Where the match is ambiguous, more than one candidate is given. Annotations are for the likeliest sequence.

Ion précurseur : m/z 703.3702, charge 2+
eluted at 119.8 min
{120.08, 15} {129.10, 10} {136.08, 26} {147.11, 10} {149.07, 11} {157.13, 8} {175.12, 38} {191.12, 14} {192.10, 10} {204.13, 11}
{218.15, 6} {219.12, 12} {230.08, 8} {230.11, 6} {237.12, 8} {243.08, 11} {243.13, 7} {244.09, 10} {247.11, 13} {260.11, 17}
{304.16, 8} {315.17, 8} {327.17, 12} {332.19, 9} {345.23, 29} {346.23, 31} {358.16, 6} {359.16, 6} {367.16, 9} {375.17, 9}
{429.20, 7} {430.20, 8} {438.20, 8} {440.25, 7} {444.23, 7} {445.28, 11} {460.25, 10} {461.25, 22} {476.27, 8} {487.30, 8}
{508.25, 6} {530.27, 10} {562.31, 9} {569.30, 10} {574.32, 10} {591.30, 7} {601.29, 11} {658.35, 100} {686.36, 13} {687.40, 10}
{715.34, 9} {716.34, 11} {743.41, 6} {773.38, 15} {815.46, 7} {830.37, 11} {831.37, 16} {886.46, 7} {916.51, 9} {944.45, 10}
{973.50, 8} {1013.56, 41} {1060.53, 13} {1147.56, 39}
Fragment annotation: 147.11 -> y1 +K; 218.15 -> y2 +A; 332.19 -> y3 +N; 445.28 -> y4 +I; 574.32 -> y5 +E; 687.40 -> y6 +I; 815.46 -> y8 +GA; 916.51 -> y9 +T; 1013.56 -> y10 +P; 129.10 -> y1-H2O; 315.17 -> y3-NH3; 562.31 -> y11-H2O^2; 247.11 -> b2-H2O; 375.17 -> b3-H2O; 237.12 -> a2; 230.11 -> internal TGA; 327.17 -> internal TQP; 440.25 -> internal PTGAI; 569.30 -> internal PTGAIE; 136.08 -> Imm-Y
Shortlist: {"YTQPTGAIEINAK": 0.99}
Elemental formula: C62H100N16O21
Explained intensity: 27%
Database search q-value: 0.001
Protein's organism: Mycobacterium tuberculosis
Measured neutral mass: 1404.726 Da
Looks chimeric with: MQSSSLDPVASER [z=2] - 175.12 -> y1; 260.11 -> b2; 304.16 -> y2; 658.35 -> y6; 773.38 -> y7; 886.46 -> y8; 973.50 -> y9; 1060.53 -> y10; 1147.56 -> y11

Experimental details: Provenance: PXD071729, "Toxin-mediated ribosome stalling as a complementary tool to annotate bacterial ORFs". The analysed material came from Mycobacterium tuberculosis H37Rv. Proteolytic enzyme: trypsin. Recorded on Orbitrap Eclipse.